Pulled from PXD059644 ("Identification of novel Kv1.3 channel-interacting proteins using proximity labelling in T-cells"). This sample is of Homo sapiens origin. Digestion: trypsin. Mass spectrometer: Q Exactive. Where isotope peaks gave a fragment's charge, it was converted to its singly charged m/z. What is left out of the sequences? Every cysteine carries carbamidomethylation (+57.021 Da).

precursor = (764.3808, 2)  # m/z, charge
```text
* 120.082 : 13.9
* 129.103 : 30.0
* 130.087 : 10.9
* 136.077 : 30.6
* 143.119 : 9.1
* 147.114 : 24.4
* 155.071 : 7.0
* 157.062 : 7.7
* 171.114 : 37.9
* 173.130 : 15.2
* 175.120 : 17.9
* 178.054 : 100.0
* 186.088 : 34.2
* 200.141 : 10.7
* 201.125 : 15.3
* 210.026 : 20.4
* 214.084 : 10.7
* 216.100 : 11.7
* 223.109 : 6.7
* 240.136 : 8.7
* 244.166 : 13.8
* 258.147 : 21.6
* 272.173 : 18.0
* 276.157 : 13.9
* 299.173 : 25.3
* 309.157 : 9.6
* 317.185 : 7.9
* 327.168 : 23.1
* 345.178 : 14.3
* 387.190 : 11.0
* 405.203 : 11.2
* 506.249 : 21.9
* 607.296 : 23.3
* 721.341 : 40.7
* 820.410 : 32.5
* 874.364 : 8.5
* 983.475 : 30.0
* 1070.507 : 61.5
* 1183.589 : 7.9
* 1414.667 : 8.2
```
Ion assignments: 147.114 [y(1) +K] | 276.157 [y(2) +E] | 405.203 [y(3) +E] | 506.249 [y(4) +T] | 607.296 [y(5) +T] | 721.341 [y(6) +N] | 820.410 [y(7) +V] | 983.475 [y(8) +Y] | 1070.507 [y(9) +S] | 1183.589 [y(10) +L] | 1414.667 [y(13) +GSS] | 171.114 [b(2) +IG] | 258.147 [b(3) +S] | 345.178 [b(4) +S] | 129.103 [y(1)-H2O] | 130.087 [y(1)-NH3] | 387.190 [y(3)-H2O] | 240.136 [b(3)-H2O] | 327.168 [b(4)-H2O] | 143.119 [a(2)] | 317.185 [a(4)] | 173.130 [int SL-CO] | 201.125 [int SL] | 216.100 [int NT] | 136.077 [Y immonium]
ID: IGSSLSYVNTTEEK (confident, 99%)
Modifications: none
Share of listed intensity explained: 63%
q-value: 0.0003
From protein: Ubiquitin carboxyl-terminal hydrolase 32 (USP32, Q8NFA0)
Position in protein: 447-460
Organism: Homo sapiens
Measured neutral mass: 1526.747 Da
Stretches of unproven order: none